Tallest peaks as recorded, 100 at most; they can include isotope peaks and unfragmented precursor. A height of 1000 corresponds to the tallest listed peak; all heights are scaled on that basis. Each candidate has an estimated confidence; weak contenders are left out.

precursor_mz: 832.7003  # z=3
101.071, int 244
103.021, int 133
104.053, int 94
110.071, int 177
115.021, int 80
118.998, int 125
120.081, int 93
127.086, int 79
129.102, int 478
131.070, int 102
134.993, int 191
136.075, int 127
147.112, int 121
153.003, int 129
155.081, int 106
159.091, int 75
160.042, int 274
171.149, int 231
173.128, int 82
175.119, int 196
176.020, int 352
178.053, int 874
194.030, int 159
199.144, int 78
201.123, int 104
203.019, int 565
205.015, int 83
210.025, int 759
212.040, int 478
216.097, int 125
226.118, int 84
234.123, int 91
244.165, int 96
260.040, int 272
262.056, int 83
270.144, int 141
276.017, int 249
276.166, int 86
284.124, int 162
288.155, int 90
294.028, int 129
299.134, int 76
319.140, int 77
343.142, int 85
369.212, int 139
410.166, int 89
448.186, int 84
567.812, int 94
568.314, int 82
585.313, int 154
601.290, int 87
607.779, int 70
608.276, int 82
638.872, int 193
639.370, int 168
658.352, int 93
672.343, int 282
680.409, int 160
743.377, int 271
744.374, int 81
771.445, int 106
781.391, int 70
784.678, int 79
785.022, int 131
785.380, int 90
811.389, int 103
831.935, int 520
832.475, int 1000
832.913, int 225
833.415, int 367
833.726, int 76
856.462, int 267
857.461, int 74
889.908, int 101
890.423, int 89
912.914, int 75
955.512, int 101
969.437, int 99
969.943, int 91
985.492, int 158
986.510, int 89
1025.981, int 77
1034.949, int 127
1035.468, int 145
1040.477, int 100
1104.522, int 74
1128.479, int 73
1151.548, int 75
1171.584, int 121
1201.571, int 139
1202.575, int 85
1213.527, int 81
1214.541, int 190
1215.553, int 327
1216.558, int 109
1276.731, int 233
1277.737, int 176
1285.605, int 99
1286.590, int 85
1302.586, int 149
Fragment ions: y1 at 175.119, y6 at 585.313, y7 at 672.343, y8 at 743.377, y9 at 856.462, y10 at 985.492, y11 at 1171.584, y12 at 1285.605, y15 2+ at 811.389, y18 2+ at 969.437, y19 2+ at 1034.949, y22 3+ at 784.678, b4 at 299.134, b5-H2O at 410.166, immonium Q at 101.071, immonium M at 104.053, immonium H at 110.071, immonium W at 159.091, y8 M+1 at 744.374, y9 M+1 at 857.461, y18 2+ M+1 at 969.943
Possible sequences: {"SGPGEMNSDAQHNWELASGAQGPR": "99%"}
Formula: C102H154N34O38S; Monoisotopic mass: 2495.0884 Da; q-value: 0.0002; From protein: PAS domain-containing serine/threonine-protein kinase (Pask, Q8CEE6); Location: 413-436; Taxon: Mus musculus; Residues the ladder does not order: S1-G2, P3-G4, N7-D9, A10-H12, G19-P23

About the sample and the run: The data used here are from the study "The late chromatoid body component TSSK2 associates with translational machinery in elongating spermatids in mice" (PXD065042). The biological source of the sample is Mus musculus. Sample conditions: strain: C57BL/6; material: testis lysate; treatment: anti-TSSK2 immunoprecipitation; extract: co-immunoprecipitation on Protein G beads. Peptides were produced with trypsin as the protease. Mass spectrometer Q Exactive HF, fragmentation HCD.